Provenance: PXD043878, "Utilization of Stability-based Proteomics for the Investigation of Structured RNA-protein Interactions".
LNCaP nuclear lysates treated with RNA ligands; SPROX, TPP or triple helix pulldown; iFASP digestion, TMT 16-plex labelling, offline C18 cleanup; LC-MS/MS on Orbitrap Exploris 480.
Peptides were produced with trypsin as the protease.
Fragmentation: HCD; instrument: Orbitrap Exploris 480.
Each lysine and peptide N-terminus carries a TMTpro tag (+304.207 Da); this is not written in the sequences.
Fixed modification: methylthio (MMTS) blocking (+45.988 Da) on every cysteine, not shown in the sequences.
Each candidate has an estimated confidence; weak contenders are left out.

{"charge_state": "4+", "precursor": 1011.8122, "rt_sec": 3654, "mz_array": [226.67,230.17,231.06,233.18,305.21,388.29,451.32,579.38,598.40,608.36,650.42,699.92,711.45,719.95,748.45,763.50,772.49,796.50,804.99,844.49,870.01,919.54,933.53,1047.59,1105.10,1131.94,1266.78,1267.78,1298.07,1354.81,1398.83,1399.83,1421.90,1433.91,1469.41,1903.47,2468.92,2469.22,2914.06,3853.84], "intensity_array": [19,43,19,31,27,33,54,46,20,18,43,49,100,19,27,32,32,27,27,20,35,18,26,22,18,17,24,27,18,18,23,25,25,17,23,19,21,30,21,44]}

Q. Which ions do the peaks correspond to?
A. 451.32 = y1, 579.38 = y2, 650.42 = y3, 763.50 = y4, 598.40 = y5^2+, 1421.90 = y7, 711.45 = y7^2+, 796.50 = y9^2+, 608.36 = b3, 1398.83 = b10, 699.92 = b10^2+, 748.45 = b11^2+, 804.99 = b12^2+, 933.53 = b14^2+, 1047.59 = b16^2+, 1105.10 = b17^2+, 844.49 = b5-NH3, 231.06 = int. DD, 772.49 = int. LPEK, 305.21 = cleaved tag, 1399.83 = b10 isotope

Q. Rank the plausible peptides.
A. TTTPRPVIVEPLEQLDDEDGLPEKLAQK
Conf.: 99%